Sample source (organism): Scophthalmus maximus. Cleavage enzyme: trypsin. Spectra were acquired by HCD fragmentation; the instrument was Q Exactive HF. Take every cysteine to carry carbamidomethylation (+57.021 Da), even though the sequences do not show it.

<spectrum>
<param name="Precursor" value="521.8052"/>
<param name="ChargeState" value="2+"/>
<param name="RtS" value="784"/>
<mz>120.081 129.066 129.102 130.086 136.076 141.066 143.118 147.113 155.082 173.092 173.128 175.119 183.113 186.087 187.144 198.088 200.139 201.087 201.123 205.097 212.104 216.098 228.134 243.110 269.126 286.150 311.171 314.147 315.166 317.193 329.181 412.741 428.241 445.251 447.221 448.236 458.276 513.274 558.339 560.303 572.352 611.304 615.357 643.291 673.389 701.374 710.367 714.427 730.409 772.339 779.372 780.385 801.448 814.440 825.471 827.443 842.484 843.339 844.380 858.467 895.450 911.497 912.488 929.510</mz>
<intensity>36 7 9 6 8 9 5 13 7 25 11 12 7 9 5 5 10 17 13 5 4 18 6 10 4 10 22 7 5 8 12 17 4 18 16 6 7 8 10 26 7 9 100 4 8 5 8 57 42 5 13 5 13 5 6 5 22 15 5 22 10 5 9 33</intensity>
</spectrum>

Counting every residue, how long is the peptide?
10 residues long.

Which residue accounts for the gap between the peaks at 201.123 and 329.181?
They sit 128.058 apart, and that matches glutamine (Q) (residue mass 128.059).

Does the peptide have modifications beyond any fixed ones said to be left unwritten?
No, none.

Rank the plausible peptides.
ISQVGIQAAR - 0.99

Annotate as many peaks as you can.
{"a2": 173.128, "y1": 175.119, "b2-H2O": 183.113, "int. SQ-H2O": 198.088, "int. QV-CO": 200.139, "b2": 201.123, "int. SQ": 216.098, "int. QV": 228.134, "b3-H2O": 311.171, "int. SQV": 315.166, "y3": 317.193, "b3": 329.181, "y4": 445.251, "y5": 558.339, "y6": 615.357, "y7": 714.427, "y8": 842.484, "y9-H2O": 911.497, "y9-NH3": 912.488, "y9": 929.510}

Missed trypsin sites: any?
Zero.